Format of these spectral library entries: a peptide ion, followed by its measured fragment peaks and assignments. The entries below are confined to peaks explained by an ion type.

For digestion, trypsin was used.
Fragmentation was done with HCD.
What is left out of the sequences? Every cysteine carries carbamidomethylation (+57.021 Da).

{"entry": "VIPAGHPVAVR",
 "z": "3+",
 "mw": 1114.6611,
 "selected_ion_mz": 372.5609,
 "peaks": {"86.097": [999, "imm(L/I)"],"185.165": [460, "a2"],"110.072": [434, "imm(H)"],"541.346": [423, "y5"],"175.119": [148, "y1"],"167.093": [148, "GH-CO internal"],"195.088": [89, "GH internal"],"345.224": [80, "y3"],"141.102": [78, "PA-CO internal"],"268.166": [68, "PVA internal"],"169.134": [67, "PV-CO internal"],"444.292": [65, "y4"],"213.160": [59, "b2"],"197.129": [56, "PV internal"],"266.125": [54, "AGH internal"],"169.097": [53, "PA internal"],"226.119": [39, "PAG internal"],"735.425": [37, "y7"],"363.177": [36, "PAGH internal"],"806.461": [34, "y8"],"271.177": [32, "y5^2"],"328.197": [32, "y3-NH3"],"524.320": [28, "y5-NH3"],"403.736": [26, "y8^2"],"339.706": [25, "y6^2"],"158.093": [24, "y1-NH3"],"257.163": [23, "y2-NH3"]}}
Reliability: almost certain, 99%

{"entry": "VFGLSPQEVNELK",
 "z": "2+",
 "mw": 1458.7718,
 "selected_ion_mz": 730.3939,
 "peaks": {"120.081": [999, "imm(F)"],"219.149": [481, "a2"],"304.165": [321, "b3"],"247.144": [275, "b2"],"355.161": [187, "PQE internal"],"226.118": [187, "PQ internal"],"129.102": [145, "y1-H2O"],"201.123": [142, "LS internal"],"956.504": [120, "y8"],"205.097": [114, "FG internal"],"173.128": [103, "LS-CO internal"],"503.281": [99, "y4"],"147.113": [99, "y1"],"260.196": [97, "y2"],"258.143": [93, "GLS internal"],"143.118": [84, "GL-CO internal"],"244.092": [83, "NE internal"],"130.086": [74, "y1-NH3"],"101.071": [70, "imm(Q)"],"171.113": [60, "GL internal"],"602.351": [59, "y5"],"442.193": [59, "SPQE internal"],"1043.536": [57, "y9"],"357.176": [57, "QEV internal"],"240.134": [52, "GLS-H2O internal"],"185.092": [51, "SP internal"],"697.316": [50, "PQEVNE internal"],"343.162": [49, "EVN internal"],"102.055": [46, "imm(E)"],"214.118": [45, "VN internal"],"229.117": [41, "EV internal"],"167.081": [41, "SP-H2O internal"],"478.755": [40, "y8^2"],"157.097": [39, "SP-CO internal"],"258.109": [39, "QE internal"],"183.112": [38, "LS-H2O internal"]}}
Reliability: almost certain, 99%